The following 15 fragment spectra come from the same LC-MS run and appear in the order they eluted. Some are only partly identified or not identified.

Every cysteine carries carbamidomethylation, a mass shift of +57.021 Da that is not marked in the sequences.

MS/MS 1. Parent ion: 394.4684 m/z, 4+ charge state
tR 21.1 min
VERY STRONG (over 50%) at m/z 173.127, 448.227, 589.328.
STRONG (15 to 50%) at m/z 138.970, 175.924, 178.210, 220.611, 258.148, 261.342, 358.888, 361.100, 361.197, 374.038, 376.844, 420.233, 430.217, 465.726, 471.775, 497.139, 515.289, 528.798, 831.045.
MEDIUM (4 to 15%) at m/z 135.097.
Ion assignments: {"515.29": "y5", "258.15": "y5(2+)", "471.78": "y9(2+)", "528.80": "y10(2+)", "361.20": "b3", "448.23": "b4", "430.22": "b4-H2O", "465.73": "b9-NH3(2+)", "420.23": "a4"}
Proposed peptide: RGFSANSARLPGVSR (confidence 90%)
Monoisotopic mass: 1573.8437 Da | Bond coverage: 5 of 14 | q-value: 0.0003 | Measured neutral mass: 1573.844 Da

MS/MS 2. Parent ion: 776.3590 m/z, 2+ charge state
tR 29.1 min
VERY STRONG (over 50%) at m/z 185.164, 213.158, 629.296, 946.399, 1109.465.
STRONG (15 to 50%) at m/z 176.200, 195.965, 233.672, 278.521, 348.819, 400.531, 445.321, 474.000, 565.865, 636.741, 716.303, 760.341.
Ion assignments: {"629.30": "y6", "760.34": "y7", "946.40": "y9", "1109.47": "y10", "213.16": "b2", "185.16": "a2"}
Proposed peptide: IVETYDAMNEGGPR (confidence 90%)
Monoisotopic mass: 1550.7035 Da | Bond coverage: 5 of 13 | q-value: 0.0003 | Protein: 3-oxoacyl-(Acyl-carrier-protein) synthase 1 KasA (kasA, I7FPP0) | Protein positions: 122-135 | Measured neutral mass: 1550.703 Da

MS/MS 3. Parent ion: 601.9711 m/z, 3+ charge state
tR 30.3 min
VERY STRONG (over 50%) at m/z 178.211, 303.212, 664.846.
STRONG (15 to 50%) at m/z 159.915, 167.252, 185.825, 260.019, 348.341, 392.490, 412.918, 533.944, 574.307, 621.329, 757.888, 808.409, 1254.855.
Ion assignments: {"303.21": "y2", "621.33": "y11(2+)", "664.85": "y12(2+)", "757.89": "y13(2+)", "808.41": "y14(2+)"}
Proposed peptide: TSTWSPDRLGDLGDKR (confidence 90%)
Monoisotopic mass: 1802.8911 Da | Bond coverage: 5 of 15 | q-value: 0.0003 | Protein: Short-chain dehydrogenase/reductase SDR (MSMEI_6381, I7GB26) | Protein positions: 2-17 | Measured neutral mass: 1802.891 Da

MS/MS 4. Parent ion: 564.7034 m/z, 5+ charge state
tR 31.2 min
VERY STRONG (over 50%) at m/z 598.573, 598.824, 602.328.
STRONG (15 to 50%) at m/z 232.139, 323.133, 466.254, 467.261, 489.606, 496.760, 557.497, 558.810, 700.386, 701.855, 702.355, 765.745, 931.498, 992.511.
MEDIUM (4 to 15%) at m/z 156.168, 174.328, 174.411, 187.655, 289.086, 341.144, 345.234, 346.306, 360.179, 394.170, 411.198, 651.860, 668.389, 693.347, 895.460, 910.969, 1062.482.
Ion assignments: {"232.14": "y2", "931.50": "y8", "466.25": "y8(2+)", "558.81": "y10(2+)", "602.33": "y11(2+)", "651.86": "y12(2+)", "700.39": "y13(2+)", "467.26": "y13(3+)", "668.39": "y13-CH4SO(2+)", "341.14": "b4-NH3", "411.20": "b5-H2O", "701.86": "b14-H2O(2+)", "702.36": "b14-H2O(2+) 13C"}
Proposed peptide: QAASAPPLRELGNDPVSGKPM(ox)VIKDGR (confidence 60%) or anything else (confidence 40%)
Measured neutral mass: 2818.481 Da

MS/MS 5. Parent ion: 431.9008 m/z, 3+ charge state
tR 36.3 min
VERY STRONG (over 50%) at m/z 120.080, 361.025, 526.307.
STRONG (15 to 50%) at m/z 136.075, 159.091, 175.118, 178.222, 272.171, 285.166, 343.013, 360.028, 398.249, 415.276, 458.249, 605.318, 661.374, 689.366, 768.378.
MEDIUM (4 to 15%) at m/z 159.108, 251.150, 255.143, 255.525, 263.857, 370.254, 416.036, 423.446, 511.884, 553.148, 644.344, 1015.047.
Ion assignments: {"175.12": "y1", "272.17": "y2", "458.25": "y3", "605.32": "y4", "768.38": "y5", "285.17": "b2", "398.25": "b3", "526.31": "b4", "689.37": "b5", "255.14": "y2-NH3", "370.25": "a3", "661.37": "a5", "120.08": "imm(F)", "136.08": "imm(Y)", "159.09": "imm(W)"}
Proposed peptide: RQLQYFWPR (confidence 99%)
Monoisotopic mass: 1292.6778 Da | Bond coverage: 7 of 8 | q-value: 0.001 | Measured neutral mass: 1292.681 Da

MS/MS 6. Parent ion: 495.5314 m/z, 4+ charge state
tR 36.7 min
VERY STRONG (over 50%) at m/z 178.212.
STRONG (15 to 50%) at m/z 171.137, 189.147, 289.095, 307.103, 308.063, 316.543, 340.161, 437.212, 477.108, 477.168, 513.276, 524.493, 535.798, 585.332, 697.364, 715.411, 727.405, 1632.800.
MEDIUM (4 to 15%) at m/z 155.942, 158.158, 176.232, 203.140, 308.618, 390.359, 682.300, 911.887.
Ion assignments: {"513.28": "y5", "727.41": "y7", "535.80": "y10(2+)", "585.33": "y11(2+)", "715.41": "y13(2+)", "340.16": "b4", "437.21": "b5", "697.36": "b7"}
Proposed peptide: APGNPLFIVSQKTLTGHAK (confidence 90%)
Monoisotopic mass: 1978.1000 Da | Bond coverage: 8 of 18 | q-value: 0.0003 | Protein: Fatty acid synthase (MSMEI_4637, I7GCU8) | Protein positions: 2917-2935 | Measured neutral mass: 1978.096 Da

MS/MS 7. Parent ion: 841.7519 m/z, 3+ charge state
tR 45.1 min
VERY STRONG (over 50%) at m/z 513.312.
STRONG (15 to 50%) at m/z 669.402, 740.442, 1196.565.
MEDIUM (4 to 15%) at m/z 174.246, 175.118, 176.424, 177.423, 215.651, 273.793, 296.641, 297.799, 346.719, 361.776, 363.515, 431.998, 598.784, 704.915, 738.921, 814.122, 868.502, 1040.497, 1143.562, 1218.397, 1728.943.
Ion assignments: {"175.12": "y1", "513.31": "y4", "669.40": "y6", "740.44": "y7", "868.50": "y8", "1143.56": "y10", "1196.57": "b12", "598.78": "b12(2+)"}
Proposed peptide: YATDGRTAAAFALACDQAGVPLQR (confidence 90%)
Monoisotopic mass: 2522.2336 Da | Bond coverage: 7 of 23 | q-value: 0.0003 | Protein: Probable M18 family aminopeptidase 2 (apeB, I7FLC6) | Protein positions: 337-360 | Measured neutral mass: 2522.234 Da

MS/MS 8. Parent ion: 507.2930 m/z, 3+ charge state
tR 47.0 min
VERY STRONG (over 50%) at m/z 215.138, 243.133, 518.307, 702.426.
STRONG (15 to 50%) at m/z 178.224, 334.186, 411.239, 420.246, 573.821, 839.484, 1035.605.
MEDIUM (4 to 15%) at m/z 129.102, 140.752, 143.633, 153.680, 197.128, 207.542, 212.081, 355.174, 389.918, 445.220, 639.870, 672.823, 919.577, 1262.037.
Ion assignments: {"702.43": "y6", "839.48": "y7", "420.25": "y7(2+)", "1035.61": "y9", "518.31": "y9(2+)", "243.13": "b2", "573.82": "y10-H2O(2+)", "215.14": "a2", "197.13": "internal PV", "334.19": "internal PVH"}
Proposed peptide: IELEPVHPFVALR (confidence 90%)
Monoisotopic mass: 1518.8558 Da | Bond coverage: 4 of 12 | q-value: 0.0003 | Protein: Delta(24)-sterol reductase (MSMEG_6283, A0R5R4) | Protein positions: 169-181 | Measured neutral mass: 1518.857 Da

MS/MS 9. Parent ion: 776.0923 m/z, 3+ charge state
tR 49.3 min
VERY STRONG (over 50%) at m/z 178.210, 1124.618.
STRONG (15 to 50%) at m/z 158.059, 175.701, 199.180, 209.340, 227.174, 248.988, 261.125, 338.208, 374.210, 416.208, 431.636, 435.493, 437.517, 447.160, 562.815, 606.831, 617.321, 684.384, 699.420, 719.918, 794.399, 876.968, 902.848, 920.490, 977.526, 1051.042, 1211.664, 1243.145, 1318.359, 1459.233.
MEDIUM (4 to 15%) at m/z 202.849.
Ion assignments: {"684.38": "y6", "1124.62": "y11", "562.82": "y11(2+)", "1211.66": "y12", "876.97": "y17(2+)", "920.49": "y18(2+)", "227.17": "b2", "374.21": "b3", "199.18": "a2"}
Proposed peptide: ILM(ox)LSSNNILSPASGKPLAMPR (confidence 90%)
Monoisotopic mass: 2325.2549 Da | Bond coverage: 7 of 21 | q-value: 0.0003 | Protein: DNA-directed RNA polymerase subunit beta' (rpoC, A0QS66) | Protein positions: 557-578 | Measured neutral mass: 2325.255 Da

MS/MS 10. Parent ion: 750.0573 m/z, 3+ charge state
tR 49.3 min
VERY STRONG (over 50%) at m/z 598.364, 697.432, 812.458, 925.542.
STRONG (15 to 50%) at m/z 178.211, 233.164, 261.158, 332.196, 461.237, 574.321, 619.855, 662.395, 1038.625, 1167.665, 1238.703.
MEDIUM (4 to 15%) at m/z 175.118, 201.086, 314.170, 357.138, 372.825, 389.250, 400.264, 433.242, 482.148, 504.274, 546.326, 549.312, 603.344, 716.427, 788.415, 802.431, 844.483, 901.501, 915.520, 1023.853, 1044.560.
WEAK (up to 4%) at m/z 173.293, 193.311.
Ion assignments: {"175.12": "y1", "389.25": "y3", "504.27": "y4", "603.34": "y5", "716.43": "y6", "844.48": "y7", "915.52": "y8", "1044.56": "y9", "549.31": "b5", "662.40": "b6"}
Proposed peptide: HQIVALPGSDADEAQLVDTLR (confidence 99%)
Monoisotopic mass: 2247.1495 Da | Bond coverage: 10 of 20 | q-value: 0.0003 | Protein: Polyketide synthase (pks, Q3L885) | Protein positions: 1013-1033 | Measured neutral mass: 2247.150 Da
Probable co-eluting peptide: FLAELLDVPTPKR, 2+, precursor 749.94. Ions: b2 261.16, b3 332.20, y3 400.26, b4 461.24, b5 574.32, y5 598.36, y6 697.43, b7 802.43, y7 812.46, b8 901.50, y8 925.54, y9 1038.63, y10 1167.67, y11 1238.70

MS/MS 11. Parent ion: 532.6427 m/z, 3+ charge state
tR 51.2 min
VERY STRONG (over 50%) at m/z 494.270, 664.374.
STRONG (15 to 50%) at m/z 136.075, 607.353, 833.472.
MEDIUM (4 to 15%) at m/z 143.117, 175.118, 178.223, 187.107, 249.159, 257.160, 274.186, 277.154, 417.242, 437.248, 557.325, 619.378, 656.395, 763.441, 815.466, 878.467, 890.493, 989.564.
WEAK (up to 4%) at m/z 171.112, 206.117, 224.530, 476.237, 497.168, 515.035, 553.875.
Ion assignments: {"175.12": "y1", "274.19": "y2", "437.25": "y3", "494.27": "y4", "607.35": "y5", "664.37": "y6", "763.44": "y7", "878.47": "y8", "277.15": "b2", "619.38": "b5", "833.47": "b7", "417.24": "b7(2+)", "989.56": "b9", "257.16": "y2-NH3", "815.47": "b7-H2O", "249.16": "a2", "143.12": "internal GL-CO", "171.11": "internal GL", "136.08": "imm(Y)"}
Proposed peptide: YLKTLVDVGLGYVR (confidence 99%)
Monoisotopic mass: 1594.9083 Da | Bond coverage: 10 of 13 | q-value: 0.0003 | Protein: UvrABC system protein A (uvrA, A0QYW4) | Protein positions: 819-832 | Measured neutral mass: 1594.906 Da

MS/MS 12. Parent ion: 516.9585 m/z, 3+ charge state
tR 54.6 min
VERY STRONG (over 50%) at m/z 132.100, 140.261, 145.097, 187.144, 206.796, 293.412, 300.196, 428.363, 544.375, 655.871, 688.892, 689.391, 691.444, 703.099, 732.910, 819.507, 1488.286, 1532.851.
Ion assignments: {"544.38": "y5", "691.44": "y6", "819.51": "y7", "688.89": "y12(2+)", "145.10": "a2", "689.39": "y12(2+) 13C"}
Proposed peptide: ATLEDSLQFVLGKK (confidence 90%)
Monoisotopic mass: 1547.8559 Da | Bond coverage: 4 of 13 | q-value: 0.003 | Protein: ATP-dependent DNA helicase RecG (recG, A0QV05) | Protein positions: 3-16 | Measured neutral mass: 1547.854 Da

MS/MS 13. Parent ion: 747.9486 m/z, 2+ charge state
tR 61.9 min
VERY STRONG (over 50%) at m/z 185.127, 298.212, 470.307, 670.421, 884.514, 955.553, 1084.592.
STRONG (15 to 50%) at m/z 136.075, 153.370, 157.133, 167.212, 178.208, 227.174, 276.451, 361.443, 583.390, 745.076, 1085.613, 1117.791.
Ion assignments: {"470.31": "y4", "583.39": "y5", "670.42": "y6", "884.51": "y8", "955.55": "y9", "1084.59": "y10", "185.13": "b2", "298.21": "b3", "157.13": "a2", "227.17": "internal LL"}
Proposed peptide: LALLEADVSLPVVR (confidence 99%)
Monoisotopic mass: 1493.8817 Da | Bond coverage: 8 of 13 | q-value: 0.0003 | Protein: Signal recognition particle protein (ffh, A0QV32) | Protein positions: 36-49 | Measured neutral mass: 1493.883 Da

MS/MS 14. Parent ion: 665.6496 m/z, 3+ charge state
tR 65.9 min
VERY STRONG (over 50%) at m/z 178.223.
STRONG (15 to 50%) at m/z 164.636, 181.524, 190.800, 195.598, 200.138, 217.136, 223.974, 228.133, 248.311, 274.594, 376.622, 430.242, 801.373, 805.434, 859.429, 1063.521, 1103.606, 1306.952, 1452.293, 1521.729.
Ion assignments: {"430.24": "y3", "859.43": "y7", "1063.52": "y9", "801.37": "b8", "217.14": "a2", "228.13": "internal GLG"}
Proposed peptide: MLAGLGEEMGFDVNTPWK (confidence 60%) or anything else (confidence 40%)
Measured neutral mass: 1993.927 Da

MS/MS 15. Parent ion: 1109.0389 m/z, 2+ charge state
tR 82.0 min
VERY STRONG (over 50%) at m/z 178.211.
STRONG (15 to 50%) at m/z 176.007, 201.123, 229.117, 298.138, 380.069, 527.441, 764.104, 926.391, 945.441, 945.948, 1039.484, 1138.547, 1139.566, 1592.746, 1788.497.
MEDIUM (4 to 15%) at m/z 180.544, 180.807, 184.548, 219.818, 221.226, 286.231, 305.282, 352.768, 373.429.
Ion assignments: {"926.39": "y7", "1039.48": "y8", "1138.55": "y9", "1592.75": "y13", "945.44": "y16(2+)", "229.12": "b2", "201.12": "a2", "298.14": "internal PAE", "945.95": "y16(2+) 13C"}
Proposed peptide: DLVPAEPLDEVLADYDTWR (confidence 90%)
Monoisotopic mass: 2216.0637 Da | Bond coverage: 6 of 18 | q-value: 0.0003 | Protein: Fatty acid synthase (MSMEI_4637, I7GCU8) | Protein positions: 1635-1653 | Measured neutral mass: 2216.063 Da

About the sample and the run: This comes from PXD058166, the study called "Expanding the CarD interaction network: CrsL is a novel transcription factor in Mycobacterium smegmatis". The biological source of the sample is Mycolicibacterium smegmatis. Sample conditions: material: cells; genotype: ApeB-FLAG; treatment: anhydrotetracycline induction; dose: 10 ng/mL anhydrotetracycline; time: exponential phase (6 h); medium: Middlebrook 7H9 with 0.2% glycerol and 0.05% Tween 80; extract: anti-FLAG immunoprecipitation eluate. Protease for the digest: trypsin. Note that the data were acquired on Orbitrap Fusion Lumos with HCD fragmentation.